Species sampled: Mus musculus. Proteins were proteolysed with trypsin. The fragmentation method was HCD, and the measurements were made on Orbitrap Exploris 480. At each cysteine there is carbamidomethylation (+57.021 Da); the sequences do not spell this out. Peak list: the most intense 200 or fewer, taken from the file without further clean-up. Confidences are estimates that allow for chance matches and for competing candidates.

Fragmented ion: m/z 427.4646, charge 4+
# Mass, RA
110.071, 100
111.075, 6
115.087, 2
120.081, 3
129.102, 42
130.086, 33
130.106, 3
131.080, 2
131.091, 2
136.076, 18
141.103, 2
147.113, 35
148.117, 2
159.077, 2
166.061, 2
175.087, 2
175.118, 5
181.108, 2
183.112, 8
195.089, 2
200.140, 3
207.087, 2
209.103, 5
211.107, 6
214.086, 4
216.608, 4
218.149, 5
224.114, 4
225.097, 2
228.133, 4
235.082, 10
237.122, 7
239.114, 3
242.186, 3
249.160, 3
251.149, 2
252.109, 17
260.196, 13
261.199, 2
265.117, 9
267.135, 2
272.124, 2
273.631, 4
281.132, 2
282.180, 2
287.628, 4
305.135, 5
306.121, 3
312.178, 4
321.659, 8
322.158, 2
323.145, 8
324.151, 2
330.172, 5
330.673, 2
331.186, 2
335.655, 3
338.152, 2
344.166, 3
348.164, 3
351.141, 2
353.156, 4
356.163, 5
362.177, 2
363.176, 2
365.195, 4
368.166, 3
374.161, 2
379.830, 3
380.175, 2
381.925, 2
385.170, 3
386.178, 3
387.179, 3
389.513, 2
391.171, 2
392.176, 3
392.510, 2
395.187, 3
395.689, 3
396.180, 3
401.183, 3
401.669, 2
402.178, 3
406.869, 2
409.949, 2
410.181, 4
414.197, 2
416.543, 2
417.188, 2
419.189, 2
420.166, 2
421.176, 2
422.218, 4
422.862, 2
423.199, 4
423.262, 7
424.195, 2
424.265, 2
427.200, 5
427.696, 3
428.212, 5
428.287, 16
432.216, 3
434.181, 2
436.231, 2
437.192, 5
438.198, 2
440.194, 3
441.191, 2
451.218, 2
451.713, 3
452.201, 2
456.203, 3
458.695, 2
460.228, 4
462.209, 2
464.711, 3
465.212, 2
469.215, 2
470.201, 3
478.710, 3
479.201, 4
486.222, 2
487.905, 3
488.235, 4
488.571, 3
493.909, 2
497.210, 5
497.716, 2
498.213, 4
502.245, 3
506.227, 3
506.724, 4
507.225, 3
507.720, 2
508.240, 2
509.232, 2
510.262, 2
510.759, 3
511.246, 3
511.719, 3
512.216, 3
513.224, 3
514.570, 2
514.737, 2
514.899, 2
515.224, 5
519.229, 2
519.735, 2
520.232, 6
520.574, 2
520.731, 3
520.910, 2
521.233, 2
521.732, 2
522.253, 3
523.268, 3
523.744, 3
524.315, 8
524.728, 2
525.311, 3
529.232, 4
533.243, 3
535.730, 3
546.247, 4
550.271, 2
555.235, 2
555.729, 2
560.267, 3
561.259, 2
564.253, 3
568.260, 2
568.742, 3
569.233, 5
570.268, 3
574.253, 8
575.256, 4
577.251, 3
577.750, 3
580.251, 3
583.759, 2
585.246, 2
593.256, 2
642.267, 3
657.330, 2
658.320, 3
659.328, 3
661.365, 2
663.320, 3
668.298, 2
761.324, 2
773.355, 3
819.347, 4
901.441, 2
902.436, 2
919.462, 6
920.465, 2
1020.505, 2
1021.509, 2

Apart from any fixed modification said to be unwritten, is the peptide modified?
No reportable modification.

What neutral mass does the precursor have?
The expression (m/z − 1.00728) × 4 evaluates to 1705.829 Da.

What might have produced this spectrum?
#1 INHANHTGSNHTYLK (confidence 99%)

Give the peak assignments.
147.113 y1 +K, 260.196 y2 +L, 423.262 y3 +Y, 524.315 y4 +T, 661.365 y5 +H, 331.186 y5²⁺, 919.462 y8 +GSN, 460.228 y8²⁺, 1020.505 y9 +T, 510.759 y9²⁺, 493.909 y13³⁺, 228.133 b2 +IN, 365.195 b3 +H, 436.231 b4 +A, 550.271 b5 +N, 344.166 b6²⁺ +H, 423.199 b8²⁺ +TG, 523.744 b10²⁺ +SN, 395.187 b11³⁺ +H, 129.102 y1-H2O, 130.086 y1-NH3, 242.186 y2-H2O, 901.441 y8-H2O, 902.436 y8-NH3, 502.245 y9-NH3²⁺, 663.320 y12-NH3²⁺, 211.107 b2-NH3, 348.164 b3-NH3, 533.243 b5-NH3, 335.655 b6-NH3²⁺, 386.178 b7-NH3²⁺, 414.197 b8-H2O²⁺, 514.737 b10-H2O²⁺, 515.224 b10-NH3²⁺, 583.759 b11-NH3²⁺, 200.140 a2, 131.080 TG-CO internal, 159.077 TG internal, 181.108 HA-CO internal, 209.103 HA internal, 224.114 NH-CO internal, 237.122 TY-CO internal, 239.114 HT internal, 252.109 NH internal, 265.117 TY internal, 323.145 NHA internal, 353.156 NHT internal, 402.178 HTY internal, 424.195 ANHT internal, 437.192 NHAN internal, 110.071 immonium H, 136.076 immonium Y, 111.075 immonium H iso1, 130.106 y1-H2O iso1, 131.091 y1-NH3 iso1, 148.117 y1 iso1, 261.199 y2 iso1, 324.151 NHA internal iso1, 424.265 y3 iso1, 438.198 NHAN internal iso1, 920.465 y8 iso1

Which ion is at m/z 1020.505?
m/z 1020.505 = y9; the last 9 residues (TGSNHTYLK), charge 1+.

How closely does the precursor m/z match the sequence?
+0.5 ppm, based on a calculated m/z of 427.4644.